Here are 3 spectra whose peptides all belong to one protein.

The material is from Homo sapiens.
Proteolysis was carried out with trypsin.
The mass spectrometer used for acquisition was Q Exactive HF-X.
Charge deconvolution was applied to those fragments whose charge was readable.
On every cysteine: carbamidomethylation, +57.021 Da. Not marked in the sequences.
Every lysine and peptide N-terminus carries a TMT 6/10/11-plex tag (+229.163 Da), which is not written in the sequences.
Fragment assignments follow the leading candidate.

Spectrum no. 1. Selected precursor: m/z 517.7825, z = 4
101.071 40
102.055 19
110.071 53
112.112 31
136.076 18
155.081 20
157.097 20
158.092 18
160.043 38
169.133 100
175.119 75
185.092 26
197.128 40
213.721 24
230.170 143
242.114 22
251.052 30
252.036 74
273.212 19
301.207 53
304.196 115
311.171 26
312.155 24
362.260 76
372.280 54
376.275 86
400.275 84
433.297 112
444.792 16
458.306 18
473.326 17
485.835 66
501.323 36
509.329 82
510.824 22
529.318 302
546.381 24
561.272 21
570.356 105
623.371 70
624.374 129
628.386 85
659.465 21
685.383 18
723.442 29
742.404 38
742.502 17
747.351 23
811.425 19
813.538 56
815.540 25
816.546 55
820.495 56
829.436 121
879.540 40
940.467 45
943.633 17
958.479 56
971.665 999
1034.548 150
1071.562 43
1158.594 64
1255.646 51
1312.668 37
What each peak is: 101.071 (Imm-Q); 102.055 (Imm-E); 110.071 (Imm-H); 230.170 (cleaved tag); 242.114 (internal-GPS); 273.212 (a1); 301.207 (b1); 372.280 (a2); 376.275 (y1); 400.275 (b2); 433.297 (y2); 501.323 (a3); 529.318 (b3); 570.356 (y3); 628.386 (b4); 685.383 (y4); 742.404 (y5); 811.425 (y6-H2O); 829.436 (y6); 940.467 (y7-H2O); 958.479 (y7); 1071.562 (y8); 1158.594 (y9); 1255.646 (y10); 1312.668 (y11)
Possible peptides:
#1 AVEVQGPSLESGDHGK (secure)

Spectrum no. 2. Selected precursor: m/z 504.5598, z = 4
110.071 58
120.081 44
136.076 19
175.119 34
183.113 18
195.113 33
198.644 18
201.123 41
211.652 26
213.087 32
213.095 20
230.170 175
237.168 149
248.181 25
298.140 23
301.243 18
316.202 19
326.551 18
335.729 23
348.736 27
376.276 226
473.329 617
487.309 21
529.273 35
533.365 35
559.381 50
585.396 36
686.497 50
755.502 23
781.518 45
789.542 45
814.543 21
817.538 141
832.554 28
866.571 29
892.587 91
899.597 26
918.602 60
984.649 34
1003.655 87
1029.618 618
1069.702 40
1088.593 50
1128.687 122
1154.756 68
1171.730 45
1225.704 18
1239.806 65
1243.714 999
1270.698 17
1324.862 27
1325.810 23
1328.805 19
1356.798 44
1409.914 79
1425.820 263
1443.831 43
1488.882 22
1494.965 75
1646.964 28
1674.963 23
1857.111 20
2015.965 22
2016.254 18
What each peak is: 183.113 (internal-IS-H2O); 201.123 (internal-IS); 213.087 (internal-PD); 230.170 (cleaved tag); 237.168 (y2(2+)); 301.243 (a1); 376.276 (y1); 473.329 (y2); 686.497 (b2); 789.542 (a3); 817.538 (b3); 1029.618 (b5); 1128.687 (b6); 1225.704 (b7-H2O); 1243.714 (b7); 1328.805 (a8); 1356.798 (b8); 1425.820 (b9-H2O); 1443.831 (b9)
Possible peptides:
#1 VKMPDVDISVPK (secure)

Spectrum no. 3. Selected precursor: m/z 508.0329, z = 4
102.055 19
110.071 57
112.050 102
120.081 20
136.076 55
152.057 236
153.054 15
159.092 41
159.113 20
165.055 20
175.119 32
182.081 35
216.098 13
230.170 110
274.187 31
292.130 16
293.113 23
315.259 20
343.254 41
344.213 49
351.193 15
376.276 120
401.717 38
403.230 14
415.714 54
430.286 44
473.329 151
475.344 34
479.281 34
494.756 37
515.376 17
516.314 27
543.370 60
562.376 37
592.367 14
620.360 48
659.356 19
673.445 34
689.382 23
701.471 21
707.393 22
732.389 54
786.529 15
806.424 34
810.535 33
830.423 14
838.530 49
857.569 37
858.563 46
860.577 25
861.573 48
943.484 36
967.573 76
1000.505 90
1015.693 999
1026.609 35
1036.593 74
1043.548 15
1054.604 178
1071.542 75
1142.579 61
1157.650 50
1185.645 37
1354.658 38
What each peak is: 102.055 (Imm-E); 110.071 (Imm-H); 120.081 (Imm-F); 230.170 (cleaved tag); 376.276 (y1); 475.344 (y2); 562.376 (y3); 659.356 (b5); 806.424 (b6); 943.484 (b7); 1000.505 (b8); 1043.548 (a9); 1071.542 (b9); 1142.579 (b10); 1354.658 (b12)
Possible peptides:
#1 GSEVGFHGAAPDISVK (secure)

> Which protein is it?
Neuroblast differentiation-associated protein AHNAK (AHNAK, Q09666).